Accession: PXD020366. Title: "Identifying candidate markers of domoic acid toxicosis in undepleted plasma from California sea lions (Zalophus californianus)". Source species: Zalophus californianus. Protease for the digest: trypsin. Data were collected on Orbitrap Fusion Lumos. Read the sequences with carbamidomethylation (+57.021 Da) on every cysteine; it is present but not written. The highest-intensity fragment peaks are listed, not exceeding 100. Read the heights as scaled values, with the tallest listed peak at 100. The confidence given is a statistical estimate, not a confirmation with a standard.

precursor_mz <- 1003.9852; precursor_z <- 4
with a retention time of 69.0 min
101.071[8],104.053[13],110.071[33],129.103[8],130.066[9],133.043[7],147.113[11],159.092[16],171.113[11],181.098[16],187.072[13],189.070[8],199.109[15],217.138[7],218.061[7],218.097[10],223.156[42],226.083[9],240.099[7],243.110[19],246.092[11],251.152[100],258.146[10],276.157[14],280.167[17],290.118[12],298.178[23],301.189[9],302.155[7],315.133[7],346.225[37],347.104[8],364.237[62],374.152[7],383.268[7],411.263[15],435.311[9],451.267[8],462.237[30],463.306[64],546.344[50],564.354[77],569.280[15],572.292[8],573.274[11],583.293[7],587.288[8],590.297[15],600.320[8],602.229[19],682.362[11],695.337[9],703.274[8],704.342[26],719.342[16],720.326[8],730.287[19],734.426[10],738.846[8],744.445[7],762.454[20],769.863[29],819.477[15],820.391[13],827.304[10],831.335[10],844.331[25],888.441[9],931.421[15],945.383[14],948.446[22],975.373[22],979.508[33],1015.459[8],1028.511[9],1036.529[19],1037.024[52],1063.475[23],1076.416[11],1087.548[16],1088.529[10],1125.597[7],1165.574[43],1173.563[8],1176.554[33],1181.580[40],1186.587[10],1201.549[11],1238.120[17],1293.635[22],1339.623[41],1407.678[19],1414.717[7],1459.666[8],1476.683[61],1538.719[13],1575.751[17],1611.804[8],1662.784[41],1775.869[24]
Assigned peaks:
147.11,y(1) +K
276.16,y(2) +E
462.24,y(3) +W
590.30,y(4) +Q
719.34,y(5) +E
820.39,y(6) +T
948.45,y(7) +Q
1063.48,y(8) +D
1176.55,y(9) +L
1339.62,y(10) +Y
1476.68,y(11) +H
738.85,y(11)++
1575.75,y(12) +V
1662.78,y(13) +S
1775.87,y(14) +I
888.44,y(14)++
1037.02,y(17)++ +PTV
1087.55,y(18)++ +T
1181.58,y(20)++ +GM
1238.12,y(21)++ +I
251.15,b(2) +HL
364.24,b(3) +I
463.31,b(4) +V
564.35,b(5) +T
762.45,b(7) +PT
819.48,b(8) +G
979.51,b(9) +C
1036.53,b(10) +G
1165.57,b(11) +E
583.29,b(11)++
1293.64,b(12) +Q
1407.68,b(13) +N
704.34,b(13)++
1538.72,b(14) +M
769.86,b(14)++
129.10,y(1)-H2O
258.15,y(2)-H2O
572.29,y(4)-H2O
573.27,y(4)-NH3
931.42,y(7)-NH3
1459.67,y(11)-NH3
1028.51,y(17)-NH3++
346.23,b(3)-H2O
546.34,b(5)-H2O
744.45,b(7)-H2O
695.34,b(13)-H2O++
223.16,a(2)
435.31,a(4)
171.11,internal-IG
181.10,internal-TP-H2O
187.07,internal-GE
189.07,internal-GM
199.11,internal-TP
218.06,internal-GC
218.10,internal-NM-CO
243.11,internal-QN
246.09,internal-NM
280.17,internal-VTP-H2O
290.12,internal-GMT
298.18,internal-VTP
302.16,internal-MIG
315.13,internal-GEQ
347.10,internal-CGE
374.15,internal-QNM
411.26,internal-IVTP
602.23,internal-PTGCGE
101.07,immonium Q
104.05,immonium M
110.07,immonium H
133.04,immonium C(cam)
159.09,immonium W
Peptide call: HLIVTPTGCGEQNMIGMTPTVISVHYLDQTEQWEK - 0.99
Modified residues: only the fixed ones
Calculated mass: 4011.9169 Da
Precursor mass error: -1.3 ppm
Share of listed intensity explained: 84%
Backbone bonds with an ion: 29 of 34
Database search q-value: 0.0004
Protein: Complement C3 (C3, A0A6J2C6Z1)
Location: 1001-1035
Protein's organism: Zalophus californianus
Precursor neutral mass: 4011.912 Da
Order taken from the database: H1-L2, P6-T7, G16-M17, P19-V21